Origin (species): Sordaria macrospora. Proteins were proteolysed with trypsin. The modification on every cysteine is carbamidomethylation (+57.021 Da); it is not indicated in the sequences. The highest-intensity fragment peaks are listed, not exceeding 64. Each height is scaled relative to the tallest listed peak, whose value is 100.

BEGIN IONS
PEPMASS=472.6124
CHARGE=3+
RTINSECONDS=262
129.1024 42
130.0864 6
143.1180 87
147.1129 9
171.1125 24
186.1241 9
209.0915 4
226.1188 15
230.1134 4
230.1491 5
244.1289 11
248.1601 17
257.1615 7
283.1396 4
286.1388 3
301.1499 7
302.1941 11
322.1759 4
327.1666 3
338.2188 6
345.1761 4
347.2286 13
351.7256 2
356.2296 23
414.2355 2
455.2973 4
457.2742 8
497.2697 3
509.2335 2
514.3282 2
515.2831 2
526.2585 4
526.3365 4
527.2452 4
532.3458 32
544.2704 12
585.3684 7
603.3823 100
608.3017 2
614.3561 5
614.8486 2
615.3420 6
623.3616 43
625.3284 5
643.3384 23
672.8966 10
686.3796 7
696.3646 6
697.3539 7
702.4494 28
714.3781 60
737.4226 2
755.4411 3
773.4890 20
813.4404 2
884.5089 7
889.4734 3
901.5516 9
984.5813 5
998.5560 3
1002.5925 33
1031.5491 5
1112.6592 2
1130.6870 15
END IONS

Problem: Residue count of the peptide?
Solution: Length: 14 residues.

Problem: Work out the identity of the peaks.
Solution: 147.1129 y1, 248.1601 y2, 347.2286 y3, 532.3458 y5, 603.3823 y6, 302.1941 y6(2+), 702.4494 y7, 351.7256 y7(2+), 773.4890 y8, 901.5516 y9, 1002.5925 y10, 1130.6870 y11, 623.3616 y12(2+), 672.8966 y13(2+), 171.1125 b2, 286.1388 b3, 414.2355 b4, 515.2831 b5, 643.3384 b6, 322.1759 b6(2+), 714.3781 b7, 813.4404 b8, 129.1024 y1-H2O, 130.0864 y1-NH3, 230.1491 y2-H2O, 514.3282 y5-H2O, 585.3684 y6-H2O, 984.5813 y10-H2O, 614.3561 y12-H2O(2+), 614.8486 y12-NH3(2+), 497.2697 b5-H2O, 625.3284 b6-H2O, 696.3646 b7-H2O, 697.3539 b7-NH3, 143.1180 a2, 615.3420 a6, 686.3796 a7, 186.1241 GK internal, 230.1134 TQ internal, 244.1289 DK internal, 257.1615 AGK internal, 283.1396 TQA-H2O internal, 301.1499 TQA internal, 327.1666 DKT-H2O internal, 345.1761 DKT internal, 356.2296 VAGK internal

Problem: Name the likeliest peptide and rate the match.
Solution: AVDKTQAVAGKVTK, 0.99

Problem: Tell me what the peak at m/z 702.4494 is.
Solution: It is y7 at m/z 702.4494: the last 7 residues (VAGKVTK), charge 1+.

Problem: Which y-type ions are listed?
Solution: y1, y2, y3, y5, y6, y7, y8, y9, y10, y11, y12 and y13.